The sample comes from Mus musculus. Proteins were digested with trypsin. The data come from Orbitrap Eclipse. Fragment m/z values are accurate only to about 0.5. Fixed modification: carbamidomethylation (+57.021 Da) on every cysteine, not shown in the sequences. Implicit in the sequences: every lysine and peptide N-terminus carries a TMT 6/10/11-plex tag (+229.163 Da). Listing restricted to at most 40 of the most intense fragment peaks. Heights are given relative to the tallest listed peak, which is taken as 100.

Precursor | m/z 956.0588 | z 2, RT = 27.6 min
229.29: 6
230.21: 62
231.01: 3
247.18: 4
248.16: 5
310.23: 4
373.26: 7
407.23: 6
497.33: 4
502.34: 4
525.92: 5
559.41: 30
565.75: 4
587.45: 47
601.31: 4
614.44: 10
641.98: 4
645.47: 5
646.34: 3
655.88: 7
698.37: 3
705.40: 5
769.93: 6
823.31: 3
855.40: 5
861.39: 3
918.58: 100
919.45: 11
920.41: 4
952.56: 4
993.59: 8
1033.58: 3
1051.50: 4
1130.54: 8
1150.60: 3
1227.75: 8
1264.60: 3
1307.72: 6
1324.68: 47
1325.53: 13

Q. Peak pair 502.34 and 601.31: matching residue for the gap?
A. A residue mass of 99.07, that of valine (V), matches the observed gap of 98.97.

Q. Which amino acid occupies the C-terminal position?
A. R (arginine).

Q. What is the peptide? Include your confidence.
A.
- KPPPDGPYVEVVR | 0.99

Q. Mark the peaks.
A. 373.26 = y3 | 502.34 = y4 | 601.31 = y5 | 918.58 = y8 | 565.75 = y10++ | 1227.75 = y11 | 614.44 = y11++ | 1324.68 = y12 | 587.45 = b1 | 993.59 = b5 | 655.88 = b8++ | 705.40 = b9++ | 769.93 = b10++ | 1307.72 = y12-NH3 | 559.41 = a1 | 919.45 = y8 M+1 | 1325.53 = y12 M+1

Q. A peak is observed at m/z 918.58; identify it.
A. You are looking at y8 at m/z 918.58, which corresponds to the last 8 residues (GPYVEVVR), charge 1+.

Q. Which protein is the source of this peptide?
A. Glutathione S-transferase A4 (Gsta4, P24472), residues 205 to 217.